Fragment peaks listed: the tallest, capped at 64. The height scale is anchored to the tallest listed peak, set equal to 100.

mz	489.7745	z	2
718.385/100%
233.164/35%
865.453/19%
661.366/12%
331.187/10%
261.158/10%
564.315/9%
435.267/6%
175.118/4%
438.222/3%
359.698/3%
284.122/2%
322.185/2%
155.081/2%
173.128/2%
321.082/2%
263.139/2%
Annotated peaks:
| m/z | ion |
|---|---|
| 155.081 | internal GP |
| 175.118 | y1+ |
| 233.164 | a2+ |
| 261.158 | b2+ |
| 284.122 | internal GPE |
| 322.185 | y2+ |
| 331.187 | y5++ |
| 359.698 | y6++ |
| 435.267 | y3+ |
| 564.315 | y4+ |
| 661.366 | y5+ |
| 718.385 | y6+ |
| 865.453 | y7+ |
Best match: LFGPELFR 99%
PTMs: none
Elemental formula: C48H71N11O11
Error: +1.0 ppm
Cleavages seen: 7 of 7
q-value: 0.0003
Source protein: Replication factor C subunit 4 (RFC4, P35249)
Stretches of unproven order: none

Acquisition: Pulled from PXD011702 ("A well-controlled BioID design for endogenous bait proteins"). Organism(s): Homo sapiens. Sample details: strain: HCT116; material: cells; treatment: doxorubicin and biotin; dose: doxorubicin 1 µM; biotin 50 µM; time: 24 h; medium: McCoy's 5A with dialyzed FBS; extract: streptavidin enrichment of biotinylated proteins. The enzyme used for digestion was trypsin. Tandem mass spectra were obtained on Q Exactive. The software merged each recognised isotope cluster into one peak at charge 1.